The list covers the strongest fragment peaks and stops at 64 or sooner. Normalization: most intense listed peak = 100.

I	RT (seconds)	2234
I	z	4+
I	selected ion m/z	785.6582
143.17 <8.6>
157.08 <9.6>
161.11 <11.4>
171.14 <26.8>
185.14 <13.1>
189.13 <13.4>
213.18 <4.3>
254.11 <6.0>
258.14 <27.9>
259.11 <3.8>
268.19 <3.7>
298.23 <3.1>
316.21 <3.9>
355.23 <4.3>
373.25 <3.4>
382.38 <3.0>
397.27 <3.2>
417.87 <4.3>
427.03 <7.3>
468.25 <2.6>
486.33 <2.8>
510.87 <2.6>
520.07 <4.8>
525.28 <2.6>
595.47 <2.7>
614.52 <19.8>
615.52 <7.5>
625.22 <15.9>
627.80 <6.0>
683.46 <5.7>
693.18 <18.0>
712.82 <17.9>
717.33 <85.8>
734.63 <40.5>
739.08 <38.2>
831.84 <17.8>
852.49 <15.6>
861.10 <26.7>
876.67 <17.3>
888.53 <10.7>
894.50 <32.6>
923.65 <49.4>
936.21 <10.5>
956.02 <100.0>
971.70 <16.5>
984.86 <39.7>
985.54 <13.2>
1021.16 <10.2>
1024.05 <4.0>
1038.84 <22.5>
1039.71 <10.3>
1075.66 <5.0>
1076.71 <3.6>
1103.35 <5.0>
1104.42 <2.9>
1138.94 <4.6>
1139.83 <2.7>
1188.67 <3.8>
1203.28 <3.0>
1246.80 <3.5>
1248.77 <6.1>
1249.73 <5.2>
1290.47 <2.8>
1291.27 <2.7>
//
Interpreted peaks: 161.11 is a2; 171.14 is b2-H2O; 189.13 is b2; 258.14 is b3-H2O; 355.23 is b4-H2O; 373.25 is b4; 427.03 is y7 2+; 520.07 is y9 2+; 614.52 is y5; 615.52 is y5 isotope; 625.22 is y11 2+; 693.18 is y19 3+; 717.33 is b8-H2O; 831.84 is y23 3+; 852.49 is y7 or b17 2+; 876.67 is y16 2+; 894.50 is y25 3+; 923.65 is y26 3+; 984.86 is y28 3+; 1038.84 is y19 2+ or y9; 1103.35 is y20 2+; 1138.94 is y21 2+; 1203.28 is y22 2+; 1246.80 is y23 2+; 1248.77 is y11; 1249.73 is y11 isotope; 1290.47 is y24 2+
Peptide: STSPSTSSEAEPVKTVDSTPLSVHTPTLRK
Probability correct: 99%
Modified residues: none; Formula: C133H223N37O50; Calculated mass: 3138.6045 Da; Mass error: -0.2 ppm; Protein match: Isoform 2 of Serine/threonine-protein kinase MRCK alpha (CDC42BPA, Q5VT25-2); Location: 990-1019; Precursor neutral mass: 3138.604 Da

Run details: Derived from Homo sapiens. Recorded for this sample: strain: HEK; material: cell lysate; extract: GFP-Trap immunoprecipitation, on-bead trypsin/LysC digest; time: 2 days after transfection. Digestion enzyme: trypsin. MS instrument: Orbitrap Fusion | fragmentation: HCD. MS2 resolution: low (0.5 m/z tolerance).